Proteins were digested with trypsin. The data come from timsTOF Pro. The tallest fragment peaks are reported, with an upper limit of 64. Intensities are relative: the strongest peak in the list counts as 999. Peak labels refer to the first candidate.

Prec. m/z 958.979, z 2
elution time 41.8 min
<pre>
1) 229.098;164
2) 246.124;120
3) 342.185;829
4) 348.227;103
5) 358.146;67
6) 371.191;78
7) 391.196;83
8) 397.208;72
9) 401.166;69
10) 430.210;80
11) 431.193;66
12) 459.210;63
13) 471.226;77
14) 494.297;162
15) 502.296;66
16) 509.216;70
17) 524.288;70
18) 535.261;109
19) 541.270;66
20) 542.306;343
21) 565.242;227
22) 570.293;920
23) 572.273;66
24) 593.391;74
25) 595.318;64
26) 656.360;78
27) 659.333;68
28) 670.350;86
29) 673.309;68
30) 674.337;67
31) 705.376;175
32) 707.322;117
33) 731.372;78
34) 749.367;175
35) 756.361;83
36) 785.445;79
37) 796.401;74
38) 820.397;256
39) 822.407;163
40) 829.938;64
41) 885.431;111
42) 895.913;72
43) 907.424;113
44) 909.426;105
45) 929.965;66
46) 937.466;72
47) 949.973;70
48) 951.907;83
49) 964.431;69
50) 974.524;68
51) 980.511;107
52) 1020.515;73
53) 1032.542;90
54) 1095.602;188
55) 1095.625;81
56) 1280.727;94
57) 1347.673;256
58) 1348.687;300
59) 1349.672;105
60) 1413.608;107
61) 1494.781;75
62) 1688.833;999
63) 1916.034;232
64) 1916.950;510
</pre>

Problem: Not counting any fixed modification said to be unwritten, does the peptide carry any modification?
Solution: Yes, it is modified: deamidation on N11 and carbamidomethylation on C14.

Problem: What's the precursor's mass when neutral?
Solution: Applying (m/z − 1.00728) × 2 yields 1915.943 Da.

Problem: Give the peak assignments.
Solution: 1688.833: y15, 570.293: b5, 342.185: internal-PML, 1916.950: parent, 1348.687: y12 M+1, 820.397: y7, 1347.673: y12, 705.376: y6, 907.424: y8, 535.261: y4, 909.426: y16++, 471.226: internal-EPML, 796.401: b7, 1020.515: y9, 949.973: parent-H2O++, 358.146: internal-EPM, 674.337: y12++

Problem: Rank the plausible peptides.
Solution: VEPMLPETLSN(+0.98)GLC(+57.02)SLR
Confidence: 99%
Next best: nothing close

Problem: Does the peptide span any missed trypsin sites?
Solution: No missed cleavages.

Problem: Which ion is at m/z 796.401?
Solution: m/z 796.401, ion b7, the first 7 residues (VEPMLPE), charge 1+.